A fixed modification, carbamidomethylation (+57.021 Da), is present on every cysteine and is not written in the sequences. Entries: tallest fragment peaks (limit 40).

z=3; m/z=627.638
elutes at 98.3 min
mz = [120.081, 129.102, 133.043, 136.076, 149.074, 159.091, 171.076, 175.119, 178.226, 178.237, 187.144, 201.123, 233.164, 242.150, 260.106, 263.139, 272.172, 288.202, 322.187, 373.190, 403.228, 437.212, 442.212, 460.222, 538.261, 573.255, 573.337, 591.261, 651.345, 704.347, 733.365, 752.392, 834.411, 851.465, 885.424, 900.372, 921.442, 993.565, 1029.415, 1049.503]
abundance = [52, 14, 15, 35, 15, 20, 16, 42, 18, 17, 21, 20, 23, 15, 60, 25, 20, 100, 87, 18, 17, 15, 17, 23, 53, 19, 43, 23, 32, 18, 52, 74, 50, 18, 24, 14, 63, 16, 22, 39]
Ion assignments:
- y(1), 175.119
- y(2), 288.202
- y(3), 403.228
- y(5), 573.337
- y(6), 733.365
- y(7), 834.411
- y(8), 921.442
- y(9), 1049.503
- b(2), 260.106
- b(3), 373.190
- b(4), 460.222
- b(5), 591.261
- b(6), 704.347
- b(4)-H2O, 442.212
- b(5)-H2O, 573.255
- IS internal, 201.123
- QI internal, 242.150
- immonium C(cam), 133.043
Putative peptide: MQISMLQQSTCGLDLR - 0.99
Mods: only the fixed ones; Chemical formula: C76H133N23O26S3; Theoretical neutral mass: 1879.8954 Da; Intensity explained: 50%; Bonds covered: 13 of 15; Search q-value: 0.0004; Protein: Sushi repeat-containing protein SRPX2 (SRPX2, O60687); Position in protein: 359-374; Taxon: Homo sapiens; Precursor neutral mass: 1879.892 Da

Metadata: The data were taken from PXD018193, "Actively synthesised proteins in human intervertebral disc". The biological material was derived from Homo sapiens. The study examines newly synthesised proteins in human intervertebral disc tissue to compare young (scoliosis surgery) and aged degenerated discs. Nucleus pulposus and annulus fibrosus explants were cultured ex vivo with heavy arginine and lysine so that only newly made proteins carry the label. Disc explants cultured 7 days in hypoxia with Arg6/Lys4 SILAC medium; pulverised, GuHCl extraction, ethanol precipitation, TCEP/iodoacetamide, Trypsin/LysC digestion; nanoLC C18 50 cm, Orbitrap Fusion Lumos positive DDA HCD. Recorded for this sample: material: annulus fibrosus; treatment: ex vivo explant culture with heavy arginine and lysine in hypoxia (1% oxygen); time: 7 days; medium: arginine- and lysine-free alpha-MEM with 10% dialysed FBS, Arg6 and Lys4. The proteins had been digested by trypsin. Instrument: Orbitrap Fusion Lumos, HCD.